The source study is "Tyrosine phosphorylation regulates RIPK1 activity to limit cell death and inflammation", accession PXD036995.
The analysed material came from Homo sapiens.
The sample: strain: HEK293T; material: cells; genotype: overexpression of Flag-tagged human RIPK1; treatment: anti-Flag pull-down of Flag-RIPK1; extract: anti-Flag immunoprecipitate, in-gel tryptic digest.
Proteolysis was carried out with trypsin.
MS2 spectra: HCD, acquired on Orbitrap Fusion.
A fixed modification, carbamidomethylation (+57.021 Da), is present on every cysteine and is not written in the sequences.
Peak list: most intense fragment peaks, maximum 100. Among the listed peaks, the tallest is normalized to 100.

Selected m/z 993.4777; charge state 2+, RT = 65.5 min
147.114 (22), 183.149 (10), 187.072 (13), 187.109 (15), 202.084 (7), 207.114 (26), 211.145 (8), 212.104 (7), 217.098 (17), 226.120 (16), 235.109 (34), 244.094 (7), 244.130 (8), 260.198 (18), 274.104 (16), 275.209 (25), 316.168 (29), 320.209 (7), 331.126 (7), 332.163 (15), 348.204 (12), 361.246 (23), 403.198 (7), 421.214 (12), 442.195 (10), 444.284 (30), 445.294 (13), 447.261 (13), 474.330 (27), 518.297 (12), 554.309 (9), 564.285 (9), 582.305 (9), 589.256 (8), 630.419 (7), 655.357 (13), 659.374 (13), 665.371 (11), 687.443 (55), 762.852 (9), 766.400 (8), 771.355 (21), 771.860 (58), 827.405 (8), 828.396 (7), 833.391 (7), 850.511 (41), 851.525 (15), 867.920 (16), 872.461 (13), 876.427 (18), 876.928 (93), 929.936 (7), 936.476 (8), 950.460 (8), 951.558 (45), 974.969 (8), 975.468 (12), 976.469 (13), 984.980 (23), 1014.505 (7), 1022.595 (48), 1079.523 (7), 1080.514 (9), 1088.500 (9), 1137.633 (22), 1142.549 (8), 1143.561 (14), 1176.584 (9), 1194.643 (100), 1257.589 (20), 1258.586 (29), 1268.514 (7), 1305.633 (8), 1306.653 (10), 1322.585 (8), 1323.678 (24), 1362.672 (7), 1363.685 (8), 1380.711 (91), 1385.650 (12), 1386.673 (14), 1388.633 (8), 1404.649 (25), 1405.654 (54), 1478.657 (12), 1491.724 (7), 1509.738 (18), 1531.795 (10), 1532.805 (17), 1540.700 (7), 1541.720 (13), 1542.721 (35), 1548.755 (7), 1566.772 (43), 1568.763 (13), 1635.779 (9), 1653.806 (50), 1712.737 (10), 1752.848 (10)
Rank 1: SFPLHFDENSFFAGDKK
Est. probability: 0.99
Chemical formula: C93H128N22O27; Calculated monoisotopic mass: 1984.9319 Da; Error: +4.5 ppm; Intensity explained: 21%; Bond coverage: 11 of 16; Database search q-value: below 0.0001; From protein: ERO1-like protein alpha (ERO1A, Q96HE7); Taxon: Homo sapiens; Neutral mass: 1984.941 Da
Assigned peaks: y1 147.114; a2 207.114; b2-18 217.098; b2 235.109; y2 275.209; b3 332.163; y4 447.261; y5 518.297; a5 554.309; b5-18 564.285; b5 582.305; y6 665.371; y13-17^2+ 762.852; y13^2+ 771.355; y15-17^2+ 867.920; y15^2+ 876.427; parent-17^2+ 984.980; y10 1142.549; y11 1257.589; y11 isotope 1258.586; y12 1404.649; y13 1541.720